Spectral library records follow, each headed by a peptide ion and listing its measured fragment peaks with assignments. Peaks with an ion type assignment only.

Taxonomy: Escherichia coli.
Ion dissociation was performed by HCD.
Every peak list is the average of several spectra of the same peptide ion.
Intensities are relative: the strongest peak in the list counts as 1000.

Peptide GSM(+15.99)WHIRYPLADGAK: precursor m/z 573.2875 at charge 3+
129.103=1000 <y1-H2O>
130.087=309 <y1-NH3>
136.077=651 <Y immonium>
147.114=411 <y1>
159.093=237 <W immonium>
218.152=136 <y2>
275.173=291 <y3>
495.775=111 <y9(2+)>
551.958=124 <p-CH4SO(3+)>
552.313=225 <y10(2+)>
567.289=97 <p-H2O(3+)>
620.847=295 <y11(2+)>
671.375=138 <y7>
713.888=263 <y12(2+)>
How sure: 99%

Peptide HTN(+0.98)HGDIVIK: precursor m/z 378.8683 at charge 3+
84.081=721 <K-NH3 immonium>
86.097=1000 <L/I immonium>
110.072=774 <H immonium>
129.102=708 <y1-H2O>
130.087=641 <y1-NH3>
147.113=684 <y1>
239.114=43 <b2>
246.104=113 <b4(2+)>
260.197=209 <y2>
261.156=72 <y7(3+)>
286.140=70 <internal GDI>
323.122=157 <b6-H2O(2+)>
332.128=480 <b6(2+)>
336.130=32 <b3-H2O>
354.141=76 <b3>
372.865=32 <p-H2O(3+)>
385.208=50 <internal GDIV>
388.670=272 <b7(2+)>
391.232=52 <y7(2+)>
644.397=54 <y6>
645.237=47 <b6-H2O>
663.247=131 <b6>
758.323=55 <b7-H2O>
776.331=91 <b7>
875.401=40 <b8>
How sure: 99%